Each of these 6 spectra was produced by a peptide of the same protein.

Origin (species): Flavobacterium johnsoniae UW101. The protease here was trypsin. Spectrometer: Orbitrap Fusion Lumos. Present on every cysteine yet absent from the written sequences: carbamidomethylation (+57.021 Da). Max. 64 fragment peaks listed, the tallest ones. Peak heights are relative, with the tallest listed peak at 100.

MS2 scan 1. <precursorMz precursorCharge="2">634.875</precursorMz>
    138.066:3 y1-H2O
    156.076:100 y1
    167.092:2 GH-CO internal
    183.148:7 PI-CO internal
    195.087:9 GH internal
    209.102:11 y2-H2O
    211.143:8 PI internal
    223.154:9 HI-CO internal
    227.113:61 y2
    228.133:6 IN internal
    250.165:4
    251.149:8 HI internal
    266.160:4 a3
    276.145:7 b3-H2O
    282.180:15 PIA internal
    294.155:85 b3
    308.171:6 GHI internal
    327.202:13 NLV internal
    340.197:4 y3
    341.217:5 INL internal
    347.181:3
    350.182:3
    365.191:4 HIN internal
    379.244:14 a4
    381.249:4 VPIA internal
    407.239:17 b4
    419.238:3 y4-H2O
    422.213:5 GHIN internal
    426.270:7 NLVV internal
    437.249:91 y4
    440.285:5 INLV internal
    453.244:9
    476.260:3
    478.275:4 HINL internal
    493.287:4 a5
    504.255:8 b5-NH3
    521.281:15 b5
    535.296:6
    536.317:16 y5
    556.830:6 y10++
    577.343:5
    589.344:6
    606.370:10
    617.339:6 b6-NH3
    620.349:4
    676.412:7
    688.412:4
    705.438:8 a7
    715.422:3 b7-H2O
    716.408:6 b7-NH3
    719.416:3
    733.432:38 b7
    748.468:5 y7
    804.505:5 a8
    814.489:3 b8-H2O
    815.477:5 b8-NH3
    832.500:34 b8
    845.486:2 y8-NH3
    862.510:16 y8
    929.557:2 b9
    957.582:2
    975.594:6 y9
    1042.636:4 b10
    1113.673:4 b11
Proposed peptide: VGHINLVVPIAH (99%)

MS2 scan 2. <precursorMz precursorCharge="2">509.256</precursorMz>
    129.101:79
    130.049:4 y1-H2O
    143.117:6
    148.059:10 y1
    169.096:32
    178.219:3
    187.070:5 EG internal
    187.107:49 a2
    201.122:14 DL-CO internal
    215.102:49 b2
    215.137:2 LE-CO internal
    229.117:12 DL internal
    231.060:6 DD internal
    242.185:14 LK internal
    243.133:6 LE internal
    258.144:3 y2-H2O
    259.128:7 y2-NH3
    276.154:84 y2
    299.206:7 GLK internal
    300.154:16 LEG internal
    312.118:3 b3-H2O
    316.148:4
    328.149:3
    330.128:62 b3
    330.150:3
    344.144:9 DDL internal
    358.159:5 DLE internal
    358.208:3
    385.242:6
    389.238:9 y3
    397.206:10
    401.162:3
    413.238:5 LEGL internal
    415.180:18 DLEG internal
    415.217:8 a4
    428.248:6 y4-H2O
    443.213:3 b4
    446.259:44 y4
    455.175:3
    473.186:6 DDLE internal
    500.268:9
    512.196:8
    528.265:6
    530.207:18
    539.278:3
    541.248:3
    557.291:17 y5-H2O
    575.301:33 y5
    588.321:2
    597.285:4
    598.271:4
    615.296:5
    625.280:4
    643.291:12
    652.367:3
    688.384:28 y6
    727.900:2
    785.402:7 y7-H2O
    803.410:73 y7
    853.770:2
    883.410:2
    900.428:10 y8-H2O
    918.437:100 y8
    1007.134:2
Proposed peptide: VDDLEGLKE (99%)

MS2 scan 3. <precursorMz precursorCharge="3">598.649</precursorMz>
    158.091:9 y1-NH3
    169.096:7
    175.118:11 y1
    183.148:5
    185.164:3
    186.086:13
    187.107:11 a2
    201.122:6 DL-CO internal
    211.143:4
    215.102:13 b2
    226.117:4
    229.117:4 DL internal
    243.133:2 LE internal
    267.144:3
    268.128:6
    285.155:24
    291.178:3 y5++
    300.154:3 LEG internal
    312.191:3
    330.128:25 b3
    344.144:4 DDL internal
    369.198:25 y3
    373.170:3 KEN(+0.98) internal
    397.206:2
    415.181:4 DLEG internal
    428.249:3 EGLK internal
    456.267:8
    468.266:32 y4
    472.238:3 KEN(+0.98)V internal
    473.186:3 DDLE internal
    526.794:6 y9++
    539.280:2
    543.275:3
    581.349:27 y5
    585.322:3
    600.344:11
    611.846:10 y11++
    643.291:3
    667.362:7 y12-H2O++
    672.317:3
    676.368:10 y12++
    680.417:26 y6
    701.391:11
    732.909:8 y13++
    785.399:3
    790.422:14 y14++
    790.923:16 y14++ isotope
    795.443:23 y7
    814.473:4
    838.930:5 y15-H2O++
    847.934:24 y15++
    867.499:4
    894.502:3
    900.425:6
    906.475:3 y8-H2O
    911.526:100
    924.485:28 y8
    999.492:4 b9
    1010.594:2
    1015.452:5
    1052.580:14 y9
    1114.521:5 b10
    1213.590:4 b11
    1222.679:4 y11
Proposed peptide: VDDLEGLKEN(+0.98)VIVGHR (99%)

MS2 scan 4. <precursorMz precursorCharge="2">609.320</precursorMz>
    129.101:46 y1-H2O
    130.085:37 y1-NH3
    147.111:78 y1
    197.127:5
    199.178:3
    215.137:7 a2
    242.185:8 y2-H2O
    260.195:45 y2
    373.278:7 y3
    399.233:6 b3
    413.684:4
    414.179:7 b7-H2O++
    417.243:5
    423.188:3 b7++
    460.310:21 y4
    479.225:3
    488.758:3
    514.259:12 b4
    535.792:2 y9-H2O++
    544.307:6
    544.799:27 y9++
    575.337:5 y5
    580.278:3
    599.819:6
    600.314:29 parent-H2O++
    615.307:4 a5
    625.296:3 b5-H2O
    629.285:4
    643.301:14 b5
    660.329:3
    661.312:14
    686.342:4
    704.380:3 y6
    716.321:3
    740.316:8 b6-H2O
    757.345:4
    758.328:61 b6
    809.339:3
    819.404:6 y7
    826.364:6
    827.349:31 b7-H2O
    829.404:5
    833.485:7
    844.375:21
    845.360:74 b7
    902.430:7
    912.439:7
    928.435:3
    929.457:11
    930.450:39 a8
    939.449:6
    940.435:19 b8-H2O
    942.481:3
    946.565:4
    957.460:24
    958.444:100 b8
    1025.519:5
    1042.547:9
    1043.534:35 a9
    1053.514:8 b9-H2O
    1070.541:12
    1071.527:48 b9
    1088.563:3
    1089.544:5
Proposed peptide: ELRDEN(+0.98)SLLK (99%)

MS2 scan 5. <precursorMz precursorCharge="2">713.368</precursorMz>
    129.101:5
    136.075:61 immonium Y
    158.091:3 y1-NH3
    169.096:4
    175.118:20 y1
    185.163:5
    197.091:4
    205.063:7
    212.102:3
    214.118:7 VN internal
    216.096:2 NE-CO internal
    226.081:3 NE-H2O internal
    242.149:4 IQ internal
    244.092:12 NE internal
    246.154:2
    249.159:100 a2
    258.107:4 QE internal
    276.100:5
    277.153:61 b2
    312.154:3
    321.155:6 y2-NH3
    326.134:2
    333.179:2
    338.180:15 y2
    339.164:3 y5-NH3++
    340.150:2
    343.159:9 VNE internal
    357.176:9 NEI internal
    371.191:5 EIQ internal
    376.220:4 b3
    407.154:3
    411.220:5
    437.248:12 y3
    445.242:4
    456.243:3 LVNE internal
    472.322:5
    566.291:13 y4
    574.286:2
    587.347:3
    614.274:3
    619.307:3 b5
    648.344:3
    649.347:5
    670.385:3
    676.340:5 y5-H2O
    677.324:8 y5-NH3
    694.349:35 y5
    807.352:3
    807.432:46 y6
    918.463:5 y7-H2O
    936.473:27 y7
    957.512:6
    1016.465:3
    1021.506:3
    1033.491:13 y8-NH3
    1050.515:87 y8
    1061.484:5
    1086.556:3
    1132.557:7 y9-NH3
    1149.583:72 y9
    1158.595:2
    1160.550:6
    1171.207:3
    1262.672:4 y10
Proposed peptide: YLVNEIQEVYR (99%)

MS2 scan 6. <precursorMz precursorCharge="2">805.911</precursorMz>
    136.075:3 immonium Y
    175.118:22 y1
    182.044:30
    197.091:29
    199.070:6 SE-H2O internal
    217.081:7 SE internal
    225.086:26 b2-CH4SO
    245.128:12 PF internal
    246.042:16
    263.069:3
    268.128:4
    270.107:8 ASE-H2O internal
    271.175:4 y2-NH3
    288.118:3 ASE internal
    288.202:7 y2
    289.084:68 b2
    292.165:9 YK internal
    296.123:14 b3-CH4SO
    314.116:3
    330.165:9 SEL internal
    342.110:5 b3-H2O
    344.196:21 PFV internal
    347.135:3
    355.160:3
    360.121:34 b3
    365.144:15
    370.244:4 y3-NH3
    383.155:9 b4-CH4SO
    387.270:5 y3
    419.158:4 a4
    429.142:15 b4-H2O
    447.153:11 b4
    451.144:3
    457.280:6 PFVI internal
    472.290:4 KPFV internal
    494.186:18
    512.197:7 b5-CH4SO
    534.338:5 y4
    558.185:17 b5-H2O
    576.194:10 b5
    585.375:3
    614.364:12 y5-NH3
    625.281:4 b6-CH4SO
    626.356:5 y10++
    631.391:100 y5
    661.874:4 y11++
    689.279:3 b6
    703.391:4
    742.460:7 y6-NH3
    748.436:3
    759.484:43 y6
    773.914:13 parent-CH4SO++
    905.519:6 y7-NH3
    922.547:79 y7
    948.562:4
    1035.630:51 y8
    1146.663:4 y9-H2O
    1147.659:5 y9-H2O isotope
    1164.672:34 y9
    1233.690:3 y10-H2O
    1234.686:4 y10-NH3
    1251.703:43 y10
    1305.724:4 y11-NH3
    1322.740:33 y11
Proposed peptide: (+26.02)-DM(+15.99)ASELYKPFVIR (90%)

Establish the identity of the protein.
DNA-directed RNA polymerase subunit beta' (rpoC, A5FIJ4).

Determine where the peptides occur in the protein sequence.
VGHINLVVPIAH (102-113), DMASELYKPFVIR (392-404), YLVNEIQEVYR (1238-1248), ELRDENSLLK (1323-1332), VDDLEGLKE (1388-1396), VDDLEGLKENVIVGHR (1388-1403).

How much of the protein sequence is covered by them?
62 of its 1436 residues (4%).